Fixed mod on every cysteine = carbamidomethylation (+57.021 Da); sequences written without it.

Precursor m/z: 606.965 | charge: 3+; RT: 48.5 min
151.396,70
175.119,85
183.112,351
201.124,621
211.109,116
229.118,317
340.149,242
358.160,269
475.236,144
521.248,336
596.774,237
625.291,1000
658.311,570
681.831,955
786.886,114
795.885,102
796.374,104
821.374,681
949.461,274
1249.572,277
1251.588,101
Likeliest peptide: EVEVIGGADKYHSVCR, secure, 99%
Monoisotopic mass: 1817.8730 Da; Matched intensity: 91%; Cleavages seen: 10 of 15; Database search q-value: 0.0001; Protein match: Thymidine kinase, cytosolic (TK1, P04183); Measured neutral mass: 1817.873 Da
Peaks accounted for:
175.12: y1
201.12: a2
211.11: b2-H2O
229.12: b2
340.15: b3-H2O
358.16: b3
475.24: y7^2
521.25: y4
596.77: y10^2
625.29: y11^2
658.31: y5
681.83: y12^2
786.89: y14-H2O^2
795.89: y14^2
821.37: y6
949.46: y7
1249.57: y11

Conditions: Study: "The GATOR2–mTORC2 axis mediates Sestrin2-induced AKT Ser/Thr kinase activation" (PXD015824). The origin of the sample is Homo sapiens. The sample: strain: HepG2; material: cell lysate; extract: anti-Flag pull-down; time: 24 h after adenovirus. The peptides result from digestion with trypsin. Spectra were recorded on Orbitrap Fusion using HCD fragmentation.